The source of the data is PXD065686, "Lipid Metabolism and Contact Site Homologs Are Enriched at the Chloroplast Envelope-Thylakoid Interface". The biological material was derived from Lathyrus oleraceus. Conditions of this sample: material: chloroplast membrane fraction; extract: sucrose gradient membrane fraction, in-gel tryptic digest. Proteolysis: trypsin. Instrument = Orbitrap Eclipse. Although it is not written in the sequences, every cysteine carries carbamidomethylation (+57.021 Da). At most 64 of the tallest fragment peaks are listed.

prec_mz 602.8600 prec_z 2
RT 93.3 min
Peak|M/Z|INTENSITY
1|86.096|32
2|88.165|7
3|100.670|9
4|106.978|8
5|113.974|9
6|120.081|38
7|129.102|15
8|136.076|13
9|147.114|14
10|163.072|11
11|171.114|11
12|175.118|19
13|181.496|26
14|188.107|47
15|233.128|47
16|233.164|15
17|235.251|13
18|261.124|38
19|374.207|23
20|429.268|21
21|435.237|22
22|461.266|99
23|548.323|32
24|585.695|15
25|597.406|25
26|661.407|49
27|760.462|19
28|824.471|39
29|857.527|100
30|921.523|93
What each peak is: y1+ +R at 175.118, y3+ +IM(+15.99) at 435.237, y4+ +L at 548.323, y5+ +L at 661.407, y6+ +Y at 824.471, y7+ +P at 921.523, y7++ at 461.266, b2+ +LG at 171.114, y5-CH4SO+ at 597.406, y7-CH4SO+ at 857.527, y7-CH4SO++ at 429.268, int. PY-CO at 233.128, int. PY at 261.124, int. LPY at 374.207, Imm-L/I at 86.096, Imm-Y at 136.076
Top candidate: LGLPYLLIM(+15.99)R
Match confidence: 0.99
Other possibilities: n/a
Molecular formula: C57H97N13O13S; Calculated monoisotopic mass: 1203.7050 Da; Share of listed intensity explained: 73%; Bonds covered: 7 of 9; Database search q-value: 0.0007